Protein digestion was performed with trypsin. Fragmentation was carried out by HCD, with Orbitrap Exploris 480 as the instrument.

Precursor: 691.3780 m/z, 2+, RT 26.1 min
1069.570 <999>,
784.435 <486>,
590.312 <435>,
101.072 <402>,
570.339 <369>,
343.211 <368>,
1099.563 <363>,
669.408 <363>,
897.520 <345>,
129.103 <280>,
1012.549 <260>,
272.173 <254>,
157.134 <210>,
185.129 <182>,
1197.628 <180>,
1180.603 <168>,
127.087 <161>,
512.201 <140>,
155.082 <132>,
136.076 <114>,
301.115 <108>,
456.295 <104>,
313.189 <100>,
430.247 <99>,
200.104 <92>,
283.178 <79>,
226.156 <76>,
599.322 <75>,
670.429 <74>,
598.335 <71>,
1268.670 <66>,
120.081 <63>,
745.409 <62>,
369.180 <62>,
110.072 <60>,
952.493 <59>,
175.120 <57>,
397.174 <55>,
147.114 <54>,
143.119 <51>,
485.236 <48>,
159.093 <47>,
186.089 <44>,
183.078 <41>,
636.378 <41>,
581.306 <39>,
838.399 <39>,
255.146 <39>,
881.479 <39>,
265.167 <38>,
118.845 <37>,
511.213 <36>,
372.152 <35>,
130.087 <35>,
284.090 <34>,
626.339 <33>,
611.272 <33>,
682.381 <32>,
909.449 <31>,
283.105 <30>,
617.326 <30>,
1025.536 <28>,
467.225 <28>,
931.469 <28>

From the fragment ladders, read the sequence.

A neutral mass of 1380.741 Da follows from the precursor at m/z 691.3780 with charge 2+.

Start at 19.018 (water plus a proton) and follow the y series from the C-terminus:
y1 175.120: +156.102 = R
y2 272.173: +97.053 = P
y3 343.211: +71.038 = A
y4 456.295: +113.084 = L/I
y5 570.339: +114.044 = N
y6 669.408: +99.069 = V
y7 784.435: +115.027 = D
y8 897.520: +113.085 = L/I
y9 1012.549: +115.029 = D
y10 1069.570: +57.021 = G
y11 1197.628: +128.058 = Q
y12 1268.670: +71.042 = A
Final y -> MH+: 113.08 = L/I

The b series goes from the N-terminus, and its starting value is a proton (1.007):
b2 185.129: +184.122 = a mass that would fit A + L/I
b3 313.189: +128.060 = Q
b5 485.236: +172.047 = a mass that would fit D + G

Matched peptide: LAQGDLDVNIAPR. Calculated mass: 1380.736 Da. The masses do not tell L from I, so that choice is not read from the ladders.

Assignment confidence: very strong, 99%
Labelled peaks:
101.072 imm. Q
157.134 a2
175.120 y1
185.129 b2
186.089 internal QG
200.104 internal AQ
255.146 y2-NH3
272.173 y2
301.115 internal QGD
313.189 b3
343.211 y3
372.152 internal AQGD
456.295 y4
467.225 b5-H2O
485.236 b5
570.339 y5
590.312 y11-H2O 2+
599.322 y11 2+
669.408 y6
784.435 y7
897.520 y8
1012.549 y9
1069.570 y10
1180.603 y11-NH3
1197.628 y11
1268.670 y12